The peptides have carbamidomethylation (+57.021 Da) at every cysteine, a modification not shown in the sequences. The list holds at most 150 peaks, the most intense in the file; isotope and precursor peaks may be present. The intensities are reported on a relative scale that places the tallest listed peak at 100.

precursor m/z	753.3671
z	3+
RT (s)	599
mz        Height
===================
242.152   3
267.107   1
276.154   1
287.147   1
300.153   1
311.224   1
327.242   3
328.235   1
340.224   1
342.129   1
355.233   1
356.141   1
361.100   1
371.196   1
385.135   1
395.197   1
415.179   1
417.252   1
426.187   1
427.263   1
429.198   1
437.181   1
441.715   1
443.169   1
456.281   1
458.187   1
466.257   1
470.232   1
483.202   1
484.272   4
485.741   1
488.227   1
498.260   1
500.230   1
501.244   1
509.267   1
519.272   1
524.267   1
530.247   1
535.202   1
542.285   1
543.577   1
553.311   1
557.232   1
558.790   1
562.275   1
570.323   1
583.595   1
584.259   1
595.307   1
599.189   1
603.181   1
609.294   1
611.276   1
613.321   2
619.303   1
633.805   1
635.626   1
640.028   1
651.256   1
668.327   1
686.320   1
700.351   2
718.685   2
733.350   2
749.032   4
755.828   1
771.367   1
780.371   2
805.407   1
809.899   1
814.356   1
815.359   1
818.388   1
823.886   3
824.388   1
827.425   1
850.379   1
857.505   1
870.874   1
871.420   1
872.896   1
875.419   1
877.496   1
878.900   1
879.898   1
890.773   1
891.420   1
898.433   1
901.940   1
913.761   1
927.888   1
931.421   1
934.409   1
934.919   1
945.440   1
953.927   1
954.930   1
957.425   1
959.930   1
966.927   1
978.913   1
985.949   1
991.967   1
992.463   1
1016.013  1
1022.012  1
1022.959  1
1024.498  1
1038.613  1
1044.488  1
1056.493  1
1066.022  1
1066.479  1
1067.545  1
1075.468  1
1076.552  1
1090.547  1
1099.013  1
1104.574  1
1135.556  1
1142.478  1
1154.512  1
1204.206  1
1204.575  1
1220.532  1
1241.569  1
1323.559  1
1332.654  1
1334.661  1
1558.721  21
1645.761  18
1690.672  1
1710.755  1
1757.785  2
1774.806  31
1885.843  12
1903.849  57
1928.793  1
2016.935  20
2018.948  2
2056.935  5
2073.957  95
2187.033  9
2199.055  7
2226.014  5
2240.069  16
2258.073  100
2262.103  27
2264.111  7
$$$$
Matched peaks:
ion	m/z
y2 +EK	276.15
y8++	509.27
y13	1558.72
y14 +S	1645.76
y15 +E	1774.81
y16 +E	1903.85
y17 +L	2016.94
y18 +G	2073.96
y19 +L	2187.03
b3 +ALG	242.15
b4 +L	355.23
b5 +E	484.27
b6 +E	613.32
b7 +S	700.35
b18++	991.97
b19++ +E	1056.49
y7-H2O	871.42
y15-NH3	1757.79
y15-H2O++	878.90
y16-H2O	1885.84
y18-NH3	2056.94
b6-H2O	595.31
a5	456.28
precursor	2258.07
internal GLE	300.15
internal GLEE	429.20
b18++ isotope	992.46
Leading candidate: ALGLEESPEEEGKAREQEEK (90%)
Mods: none
Chemical formula: C93H152N26O39
Backbone bonds with an ion: 10 of 19
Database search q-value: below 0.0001
Observed mass: 2257.079 Da
Stretches of unproven order: P8-G12, K13-E18

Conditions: organism=Mus musculus. The protein sample was treated with trypsin for digestion. Acquisition instrument: timsTOF Pro.